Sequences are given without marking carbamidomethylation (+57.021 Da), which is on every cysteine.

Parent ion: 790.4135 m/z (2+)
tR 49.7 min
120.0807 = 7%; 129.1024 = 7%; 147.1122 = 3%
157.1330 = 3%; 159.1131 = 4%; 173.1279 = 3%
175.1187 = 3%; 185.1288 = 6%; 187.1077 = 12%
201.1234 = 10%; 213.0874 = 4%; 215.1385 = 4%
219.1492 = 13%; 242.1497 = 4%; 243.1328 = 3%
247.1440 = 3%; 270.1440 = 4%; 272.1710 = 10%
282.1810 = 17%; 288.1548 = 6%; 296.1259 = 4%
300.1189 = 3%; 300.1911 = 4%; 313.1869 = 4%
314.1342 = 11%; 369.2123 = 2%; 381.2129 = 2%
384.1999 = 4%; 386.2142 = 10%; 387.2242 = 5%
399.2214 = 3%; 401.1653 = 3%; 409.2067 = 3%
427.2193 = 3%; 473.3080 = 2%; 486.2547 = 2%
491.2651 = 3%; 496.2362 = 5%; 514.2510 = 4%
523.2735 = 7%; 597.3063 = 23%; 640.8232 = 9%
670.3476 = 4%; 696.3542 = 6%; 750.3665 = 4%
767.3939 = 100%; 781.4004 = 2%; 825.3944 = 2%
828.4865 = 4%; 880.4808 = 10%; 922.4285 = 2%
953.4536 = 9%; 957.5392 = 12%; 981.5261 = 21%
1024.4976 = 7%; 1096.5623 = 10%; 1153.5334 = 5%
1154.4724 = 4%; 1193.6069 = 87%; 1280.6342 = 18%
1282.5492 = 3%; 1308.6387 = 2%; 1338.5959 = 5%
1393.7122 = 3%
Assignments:
y(1): 175.12
y(2): 272.17
y(3): 386.21
y(4): 523.27
y(5): 670.35
y(6): 767.39
y(7): 880.48
y(8): 981.53
y(8)++: 491.27
y(9): 1096.56
y(10): 1193.61
y(10)++: 597.31
y(11): 1280.63
y(11)++: 640.82
y(12): 1393.71
b(2): 187.11
b(3): 300.19
b(4): 387.22
y(6)-NH3: 750.37
b(3)-H2O: 282.18
b(4)-H2O: 369.21
a(2): 159.11
int SL-CO: 173.13
int SL: 201.12
int PD: 213.09
int TL: 215.14
int SLS-H2O: 270.14
int SLS: 288.15
int PDT-H2O: 296.13
int SPD: 300.12
int PDT: 314.13
int SPDT: 401.17
int PDTL: 427.22
immonium F: 120.08
Candidate: VSLSPDTLPFHNPR 99%
Modifications: none; Theoretical neutral mass: 1578.8154 Da; Explained intensity: 76%; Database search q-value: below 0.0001; Source protein: ESCRT-II complex subunit VPS25 (SMACR_06323, A0A8S9A217); Species: Sordaria macrospora; Neutral mass: 1578.812 Da; Residues whose order the peaks leave open: V1-S2
Looks chimeric with: LALEEAGAEYVDTAK, charge 2, m/z 790.39; its peaks: y(1) 147.11, b(2) 185.13, y(6) 696.35, y(7) 825.39, y(9) 953.45, y(10) 1024.50, y(11) 1153.53

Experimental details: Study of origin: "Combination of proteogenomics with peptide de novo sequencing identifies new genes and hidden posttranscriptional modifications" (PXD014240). The sample analysed here came from Sordaria macrospora. The sample: strain: R19027 (wild type); genotype: wild type; genome: PRJNA391581; material: mycelium; time: 7 days; medium: BMM liquid medium; method: trypsin digestion, pH 8. Protease for the digest: trypsin.